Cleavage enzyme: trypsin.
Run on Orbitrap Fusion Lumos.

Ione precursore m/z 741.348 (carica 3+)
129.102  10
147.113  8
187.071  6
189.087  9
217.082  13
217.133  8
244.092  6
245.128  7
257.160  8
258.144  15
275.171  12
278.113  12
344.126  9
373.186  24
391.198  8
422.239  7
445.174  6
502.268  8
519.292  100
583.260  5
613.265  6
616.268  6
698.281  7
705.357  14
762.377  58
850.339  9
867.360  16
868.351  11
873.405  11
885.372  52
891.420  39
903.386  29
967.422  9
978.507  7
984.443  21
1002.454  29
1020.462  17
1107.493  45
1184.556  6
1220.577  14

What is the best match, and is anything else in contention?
{"QDKPMDTSVLSEEGGEPFQK": 0.99}

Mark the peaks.
519.29 y4 | 762.38 y7 | 885.37 b8-18 | 1107.49 y10 | 891.42 y8 | 903.39 b8 | 1002.45 b9 | 373.19 internal-PFQ | 984.44 b9-18 | 1020.46 y9 | 258.14 y2-17 | 1220.58 y11 | 705.36 y6 | 217.08 internal-DT | 275.17 y2 | 873.41 y8-18 | 129.10 y1-18 | 344.13 internal-PMD | 189.09 internal-TS | 257.16 y2-18 | 217.13 internal-PF-28 | 502.27 y4-17 | 147.11 y1 | 245.13 internal-PF | 698.28 b6-17 | 422.24 y3 | 244.09 b2 | 445.17 internal-PMDT | 1184.56 b11-18 | 187.07 internal-EG

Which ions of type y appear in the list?
y1, y2, y3, y4, y6, y7, y8, y9, y10 and y11.

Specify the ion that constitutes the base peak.
The ion at m/z 519.292 is y4, corresponding to the last 4 residues (PFQK), charge 1+.

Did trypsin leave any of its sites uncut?
No.

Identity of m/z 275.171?
The signal at m/z 275.171 is annotated y2: the last 2 residues (QK), charge 1+.